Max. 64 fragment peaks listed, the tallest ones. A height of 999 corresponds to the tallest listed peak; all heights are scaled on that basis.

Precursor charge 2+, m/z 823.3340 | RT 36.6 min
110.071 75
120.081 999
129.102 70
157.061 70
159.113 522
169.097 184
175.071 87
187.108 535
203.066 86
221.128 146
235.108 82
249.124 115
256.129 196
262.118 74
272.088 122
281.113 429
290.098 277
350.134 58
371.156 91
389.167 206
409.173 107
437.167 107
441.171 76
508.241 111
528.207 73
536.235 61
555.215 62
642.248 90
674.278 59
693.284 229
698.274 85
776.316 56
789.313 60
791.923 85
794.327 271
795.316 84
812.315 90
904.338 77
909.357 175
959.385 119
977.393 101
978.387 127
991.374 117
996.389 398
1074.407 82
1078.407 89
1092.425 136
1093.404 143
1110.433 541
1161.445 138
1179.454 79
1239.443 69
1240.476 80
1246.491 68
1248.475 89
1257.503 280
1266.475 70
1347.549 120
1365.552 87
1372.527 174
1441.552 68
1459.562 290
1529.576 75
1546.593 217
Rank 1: VSSDFNSDTHSSTFD [0.99]
Precursor mass error: -0.3 ppm
Intensity explained: 81%
Backbone bonds with an ion: 10 of 14
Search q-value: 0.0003
Source protein: Glyceraldehyde-3-phosphate dehydrogenase (GAPDH, P04406)
Organism: Homo sapiens
Neutral mass: 1644.653 Da
Order not fixed by the main ion series: H10-T13, F14-D15
Ions assigned: 110.071 (immonium H) | 120.081 (immonium F) | 157.061 (internal SS-H2O) | 159.113 (a(2)) | 169.097 (b(2)-H2O) | 175.071 (internal SS) | 187.108 (b(2)) | 203.066 (internal SD) | 221.128 (internal TF-CO) | 249.124 (internal TF) | 256.129 (b(3)-H2O) | 262.118 (internal FN) | 272.088 (internal SSD-H2O) | 281.113 (y(2)) | 290.098 (internal SSD) | 350.134 (internal SDF) | 371.156 (b(4)-H2O) | 389.167 (b(4)) | 437.167 (internal SSDF) | 441.171 (internal SDTH) | 508.241 (a(5)) | 536.235 (b(5)) | 674.278 (b(13)-H2O++) | 693.284 (y(6)) | 776.316 (y(7)-H2O) | 794.327 (y(7)) | 909.357 (y(8)) | 978.387 (y(9)-H2O) | 996.389 (y(9)) | 1092.425 (y(10)-H2O) | 1093.404 (y(10)-NH3) | 1110.433 (y(10)) | 1240.476 (y(11)-NH3) | 1246.491 (b(12)-H2O) | 1257.503 (y(11)) | 1347.549 (b(13)-H2O) | 1365.552 (b(13)) | 1372.527 (y(12)) | 1441.552 (y(13)-H2O) | 1459.562 (y(13)) | 1529.576 (y(14)-NH3) | 1546.593 (y(14))

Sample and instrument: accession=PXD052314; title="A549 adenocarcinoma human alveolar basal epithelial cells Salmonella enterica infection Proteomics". Species listed for the study: Escherichia coli and Homo sapiens. The sample: strain: A549; material: cells. Digestion protocol: none (no protease). The measurements used Orbitrap Exploris 480 as the mass spectrometer and HCD for fragmentation.